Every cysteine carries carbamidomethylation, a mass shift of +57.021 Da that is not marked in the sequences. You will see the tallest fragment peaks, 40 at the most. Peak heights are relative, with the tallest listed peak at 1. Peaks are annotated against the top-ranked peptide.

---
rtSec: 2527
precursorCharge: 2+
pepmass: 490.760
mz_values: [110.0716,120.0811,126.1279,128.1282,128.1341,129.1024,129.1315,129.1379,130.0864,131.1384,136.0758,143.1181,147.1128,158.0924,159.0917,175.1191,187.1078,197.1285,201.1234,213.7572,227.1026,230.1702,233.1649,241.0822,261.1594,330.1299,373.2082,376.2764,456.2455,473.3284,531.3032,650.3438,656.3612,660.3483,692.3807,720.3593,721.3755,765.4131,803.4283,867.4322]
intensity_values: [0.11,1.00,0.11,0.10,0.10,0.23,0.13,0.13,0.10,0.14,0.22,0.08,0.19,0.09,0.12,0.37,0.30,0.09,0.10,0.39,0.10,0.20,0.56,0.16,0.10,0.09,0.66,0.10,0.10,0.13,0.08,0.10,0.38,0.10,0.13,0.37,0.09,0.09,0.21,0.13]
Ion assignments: 147.1128 [y1], 373.2082 [y3], 720.3593 [y6], 867.4322 [y7], 261.1594 [b2], 129.1024 [y1-H2O], 130.0864 [y1-NH3], 456.2455 [y4-CH4SO], 656.3612 [y6-CH4SO], 803.4283 [y7-CH4SO], 233.1649 [a2], 120.0811 [Imm-F]
Proposed peptides: {"IFSLM(ox)PEK": "very strong"}
Mods: oxidation on M5 | Molecular formula: C45H73N9O13S | Calculated monoisotopic mass: 979.5049 Da | Bond coverage: 4 of 7 | Taxon: Homo sapiens | Neutral mass: 979.505 Da

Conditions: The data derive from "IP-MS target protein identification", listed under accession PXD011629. Conditions of this sample: material: SDS-PAGE gel band of immunoprecipitate; treatment: immunoprecipitation with monoclonal antibody; extract: antibody pull-down, in-gel digest. Digestion: trypsin. The experiment used HCD for fragmentation.